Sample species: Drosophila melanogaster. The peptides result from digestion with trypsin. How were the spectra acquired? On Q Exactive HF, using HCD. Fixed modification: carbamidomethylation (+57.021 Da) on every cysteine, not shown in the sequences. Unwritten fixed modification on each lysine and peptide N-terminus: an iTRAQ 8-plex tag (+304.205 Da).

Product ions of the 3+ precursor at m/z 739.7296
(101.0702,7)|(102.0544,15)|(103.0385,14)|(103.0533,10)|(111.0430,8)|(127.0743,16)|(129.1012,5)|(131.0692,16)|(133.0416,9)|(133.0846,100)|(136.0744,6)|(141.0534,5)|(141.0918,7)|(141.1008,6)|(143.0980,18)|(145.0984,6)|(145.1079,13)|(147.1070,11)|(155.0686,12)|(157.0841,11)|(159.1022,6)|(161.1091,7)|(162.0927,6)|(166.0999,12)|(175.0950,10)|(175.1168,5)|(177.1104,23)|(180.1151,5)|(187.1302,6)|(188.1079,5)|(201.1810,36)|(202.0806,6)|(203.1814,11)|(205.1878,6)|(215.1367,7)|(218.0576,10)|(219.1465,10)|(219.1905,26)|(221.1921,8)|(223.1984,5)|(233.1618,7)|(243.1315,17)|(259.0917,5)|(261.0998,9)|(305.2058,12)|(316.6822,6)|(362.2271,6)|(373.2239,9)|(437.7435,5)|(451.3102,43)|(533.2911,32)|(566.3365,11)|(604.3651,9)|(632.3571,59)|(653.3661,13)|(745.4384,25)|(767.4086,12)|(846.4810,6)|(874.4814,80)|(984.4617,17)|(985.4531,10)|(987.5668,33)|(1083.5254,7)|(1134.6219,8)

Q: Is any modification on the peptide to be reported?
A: The answer is no.

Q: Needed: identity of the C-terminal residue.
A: K (lysine).

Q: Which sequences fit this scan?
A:
* GGNVLELFVGCNSDK | 99%

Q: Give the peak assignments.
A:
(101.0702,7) unknown|(102.0544,15) Imm-E|(103.0385,14) unknown|(103.0533,10) unknown|(111.0430,8) unknown|(127.0743,16) unknown|(129.1012,5) unknown|(131.0692,16) unknown|(133.0416,9) Imm-C(cam)|(133.0846,100) unknown|(136.0744,6) unknown|(141.0534,5) unknown|(141.0918,7) unknown|(141.1008,6) unknown|(143.0980,18) unknown|(145.0984,6) unknown|(145.1079,13) unknown|(147.1070,11) unknown|(155.0686,12) unknown|(157.0841,11) unknown|(159.1022,6) unknown|(161.1091,7) unknown|(162.0927,6) unknown|(166.0999,12) unknown|(175.0950,10) unknown|(175.1168,5) unknown|(177.1104,23) unknown|(180.1151,5) unknown|(187.1302,6) unknown|(188.1079,5) unknown|(201.1810,36) unknown|(202.0806,6) unknown|(203.1814,11) unknown|(205.1878,6) unknown|(215.1367,7) unknown|(218.0576,10) unknown|(219.1465,10) unknown|(219.1905,26) unknown|(221.1921,8) unknown|(223.1984,5) unknown|(233.1618,7) unknown|(243.1315,17) unknown|(259.0917,5) unknown|(261.0998,9) unknown|(305.2058,12) whole tag|(316.6822,6) unknown|(362.2271,6) b1|(373.2239,9) unknown|(437.7435,5) unknown|(451.3102,43) y1|(533.2911,32) b3|(566.3365,11) y2|(604.3651,9) a4|(632.3571,59) b4|(653.3661,13) y3|(745.4384,25) b5|(767.4086,12) y4|(846.4810,6) a6|(874.4814,80) b6|(984.4617,17) y6|(985.4531,10) unknown|(987.5668,33) b7|(1083.5254,7) y7|(1134.6219,8) b8

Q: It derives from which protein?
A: Thioredoxin-T (TrxT, Q8IFW4), residues 83 to 97 (other genes whose proteins hold it: 1).

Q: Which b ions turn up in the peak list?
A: b1, b3, b4, b5, b6, b7 and b8.